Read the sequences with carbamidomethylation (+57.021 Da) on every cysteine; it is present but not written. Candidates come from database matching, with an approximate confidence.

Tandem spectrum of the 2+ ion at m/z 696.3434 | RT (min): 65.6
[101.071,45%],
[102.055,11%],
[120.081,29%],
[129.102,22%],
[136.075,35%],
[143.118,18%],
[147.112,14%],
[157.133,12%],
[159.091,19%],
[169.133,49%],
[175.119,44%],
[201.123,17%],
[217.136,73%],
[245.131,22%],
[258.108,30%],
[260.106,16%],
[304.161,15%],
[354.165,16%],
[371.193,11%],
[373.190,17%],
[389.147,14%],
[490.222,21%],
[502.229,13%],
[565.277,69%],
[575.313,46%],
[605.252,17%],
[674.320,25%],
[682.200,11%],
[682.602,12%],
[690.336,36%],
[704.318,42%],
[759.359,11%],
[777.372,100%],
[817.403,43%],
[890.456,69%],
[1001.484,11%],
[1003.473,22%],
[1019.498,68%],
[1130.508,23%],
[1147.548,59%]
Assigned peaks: imm. Q (101.071) | imm. E (102.055) | y1 (175.119) | int LS (201.123) | a2 (217.136) | b2 (245.131) | int QE (258.108) | int MQ (260.106) | y2 (304.161) | int QEL (371.193) | b3 (373.190) | int MQE (389.147) | b4 (502.229) | y10-H2O^2 (565.277) | y5 (575.313) | y6 (690.336) | y7-H2O (759.359) | y7 (777.372) | y8 (890.456) | y9-H2O (1001.484) | y9 (1019.498) | y10 (1147.548)
Match: LMQELSDTGLER [secure]
Modifications: none | Calculated mass: 1390.6762 Da | Intensity explained: 65% | Backbone bonds with an ion: 8 of 11 | Order not shown by the fragments: L1-M2, T8-L10
Likely also present: GDAGSWIVDEGER, 2+, precursor 695.82. Ions: y4 (490.222) | y5 (605.252) | y6 (704.318) | y7 (817.403)

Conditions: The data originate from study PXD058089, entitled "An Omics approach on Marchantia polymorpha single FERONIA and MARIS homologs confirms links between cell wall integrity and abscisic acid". Species: Marchantia polymorpha. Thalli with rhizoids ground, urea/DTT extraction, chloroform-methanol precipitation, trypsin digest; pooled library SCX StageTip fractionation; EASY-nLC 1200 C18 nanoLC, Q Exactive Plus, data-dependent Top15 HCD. Sample conditions: run type: fraction series; material: thallus with rhizoids; pooled conditions: Tak-1, Tak-2, Mpfer-1, Mpmri-1; extract: strong cation exchange fractionation; fraction: SCX fraction 6. Digestion was done with trypsin. The instrument was Q Exactive Plus, and the fragmentation method was HCD.